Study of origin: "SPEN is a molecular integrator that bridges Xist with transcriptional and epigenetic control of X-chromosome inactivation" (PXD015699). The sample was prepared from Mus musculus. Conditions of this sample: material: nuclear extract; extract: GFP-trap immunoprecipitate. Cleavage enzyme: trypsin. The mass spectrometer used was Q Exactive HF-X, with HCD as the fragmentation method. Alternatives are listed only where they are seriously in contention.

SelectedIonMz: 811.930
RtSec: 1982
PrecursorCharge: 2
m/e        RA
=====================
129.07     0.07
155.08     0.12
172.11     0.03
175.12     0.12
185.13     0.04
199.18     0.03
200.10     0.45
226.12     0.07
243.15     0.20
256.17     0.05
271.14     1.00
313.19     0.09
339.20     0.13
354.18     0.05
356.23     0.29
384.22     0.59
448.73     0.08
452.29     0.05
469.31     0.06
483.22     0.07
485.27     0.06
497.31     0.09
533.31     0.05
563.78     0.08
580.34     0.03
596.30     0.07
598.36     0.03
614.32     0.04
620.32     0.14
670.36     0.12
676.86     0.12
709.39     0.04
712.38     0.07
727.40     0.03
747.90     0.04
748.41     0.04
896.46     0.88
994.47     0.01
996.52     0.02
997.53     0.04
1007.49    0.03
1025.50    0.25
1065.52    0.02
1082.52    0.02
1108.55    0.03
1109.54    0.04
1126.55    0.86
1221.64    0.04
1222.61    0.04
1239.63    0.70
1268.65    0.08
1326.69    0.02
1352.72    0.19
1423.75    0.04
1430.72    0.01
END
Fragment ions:
- y1+ +R, 175.12
- y4+ +TKE, 533.31
- y5+ +H, 670.36
- y7+ +PE, 896.46
- y7++, 448.73
- y8+ +E, 1025.50
- y9+ +T, 1126.55
- y9++, 563.78
- y10+ +I, 1239.63
- y10++, 620.32
- y11+ +I, 1352.72
- y11++, 676.86
- y12+ +A, 1423.75
- y12++, 712.38
- y13++ +A, 747.90
- b2+ +GA, 129.07
- b3+ +A, 200.10
- b4+ +A, 271.14
- b5+ +I, 384.22
- b6+ +I, 497.31
- b8+ +TE, 727.40
- b12++, 596.30
- y8-H2O+, 1007.49
- y10-NH3+, 1222.61
- b7-H2O+, 580.34
- b8-H2O+, 709.39
- b14-H2O+, 1430.72
- a3+, 172.11
- a4+, 243.15
- a5+, 356.23
- a6+, 469.31
- int(AI), 185.13
- int(AAI), 256.17
Peptide call: GAAAIITEPEHTKER
Assignment confidence: very strong, 99%
Theoretical neutral mass: 1621.8424 Da
Explained intensity: 86%
Protein: Protein RCC2 (Rcc2, Q8BK67)
Location: 78-92
Taxon: Mus musculus
Neutral mass: 1621.845 Da
Order not fixed by the main ion series: G1-A2, P9-E10, K13-E14